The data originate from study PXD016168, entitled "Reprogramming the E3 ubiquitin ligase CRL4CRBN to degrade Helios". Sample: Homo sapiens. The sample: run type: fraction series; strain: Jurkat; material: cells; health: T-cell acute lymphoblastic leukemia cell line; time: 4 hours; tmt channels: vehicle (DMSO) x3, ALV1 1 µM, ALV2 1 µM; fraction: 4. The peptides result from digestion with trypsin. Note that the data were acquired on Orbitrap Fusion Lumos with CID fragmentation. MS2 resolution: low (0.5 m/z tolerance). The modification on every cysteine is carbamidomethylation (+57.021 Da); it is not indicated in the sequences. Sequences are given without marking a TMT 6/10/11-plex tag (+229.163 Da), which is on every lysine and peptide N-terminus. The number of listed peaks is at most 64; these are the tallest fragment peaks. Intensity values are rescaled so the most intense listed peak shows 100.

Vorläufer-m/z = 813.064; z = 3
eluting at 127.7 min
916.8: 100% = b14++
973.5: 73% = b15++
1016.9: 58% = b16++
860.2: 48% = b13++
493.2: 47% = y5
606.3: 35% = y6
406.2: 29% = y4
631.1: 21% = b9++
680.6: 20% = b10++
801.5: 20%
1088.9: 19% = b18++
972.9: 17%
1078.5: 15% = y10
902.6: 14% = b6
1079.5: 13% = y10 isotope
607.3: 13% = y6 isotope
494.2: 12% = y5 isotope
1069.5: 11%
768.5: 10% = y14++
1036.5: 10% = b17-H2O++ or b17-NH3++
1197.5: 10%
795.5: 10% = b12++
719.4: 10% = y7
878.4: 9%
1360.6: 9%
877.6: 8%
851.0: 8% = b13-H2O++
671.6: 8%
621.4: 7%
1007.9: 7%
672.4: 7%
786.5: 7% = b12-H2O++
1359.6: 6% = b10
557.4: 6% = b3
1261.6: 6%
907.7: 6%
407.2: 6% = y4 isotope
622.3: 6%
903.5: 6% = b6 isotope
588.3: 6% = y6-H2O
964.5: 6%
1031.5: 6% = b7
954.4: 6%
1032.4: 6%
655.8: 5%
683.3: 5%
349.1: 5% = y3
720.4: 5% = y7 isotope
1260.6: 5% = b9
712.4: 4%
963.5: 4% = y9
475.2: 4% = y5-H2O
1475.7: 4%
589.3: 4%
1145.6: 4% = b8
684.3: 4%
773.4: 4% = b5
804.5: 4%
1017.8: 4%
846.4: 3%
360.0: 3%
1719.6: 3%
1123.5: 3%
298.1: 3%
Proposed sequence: LTLDTEENDVDDEILSGSSR (99%)
Modifications: only the fixed ones
Theoretical neutral mass: 2436.1707 Da
Backbone bonds with an ion: 15 of 19
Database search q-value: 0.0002
Protein: Zinc finger C3H1 domain-containing protein (ZFC3H1, O60293)
Measured neutral mass: 2436.170 Da
Residues whose order the peaks leave open: L1-L3, D4-T5, S19-R20